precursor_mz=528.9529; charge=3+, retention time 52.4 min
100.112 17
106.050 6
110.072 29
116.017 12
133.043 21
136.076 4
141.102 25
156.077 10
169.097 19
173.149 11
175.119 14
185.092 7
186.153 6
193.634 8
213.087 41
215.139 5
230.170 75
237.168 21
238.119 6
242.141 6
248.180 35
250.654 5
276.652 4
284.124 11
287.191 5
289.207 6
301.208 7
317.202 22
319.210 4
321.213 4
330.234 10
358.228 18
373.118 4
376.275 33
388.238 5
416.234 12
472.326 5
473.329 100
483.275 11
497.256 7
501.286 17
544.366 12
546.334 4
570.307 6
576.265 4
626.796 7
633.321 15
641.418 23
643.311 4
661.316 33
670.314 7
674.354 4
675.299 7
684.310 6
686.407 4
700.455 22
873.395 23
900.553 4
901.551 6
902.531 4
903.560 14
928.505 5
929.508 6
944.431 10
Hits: {"[+229.1629]-SPSC[+57.0215]PDAPAPK[+229.1629]": 0.99}
Modifications: a TMT 6/10/11-plex tag on the N-terminus, carbamidomethylation on C4 and a TMT 6/10/11-plex tag on K11; Elemental formula: C63[13C]8H115N15[15N]2O21S; Theoretical neutral mass: 1583.8383 Da; Explained intensity: 50%; Bond coverage: 8 of 10; Neutral mass: 1583.837 Da; Termini: one end was not made by the enzyme
Ions assigned:
- y2, 473.329
- intact tag, 230.170
- b4, 661.316
- y1, 376.275
- y4, 641.418
- b6, 873.395
- b1, 317.202
- imm C(cam), 133.043
- y2++, 237.168
- b3, 501.286
- a4, 633.321
- y3, 544.366
- b3-H2O, 483.275
- int PDA, 284.124
- b7, 944.431
- a1, 289.207
- int C[+57.0215]PD, 373.118
- b4-H2O, 643.311
- y4++, 321.213

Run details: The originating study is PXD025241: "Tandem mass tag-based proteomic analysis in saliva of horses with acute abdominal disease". The sample was prepared from Equus caballus. The study asks how the salivary proteome of horses changes with acute abdominal disease, to find possible biomarkers. Saliva from diseased horses and healthy horses was labelled with TMT 6-plex and run in multiplexed sets, each containing a pooled internal standard. Sample conditions: material: saliva; mixed conditions: acute abdominal disease and healthy horses with pooled internal standard. The enzyme used for digestion was trypsin. Data acquired on Q Exactive Plus.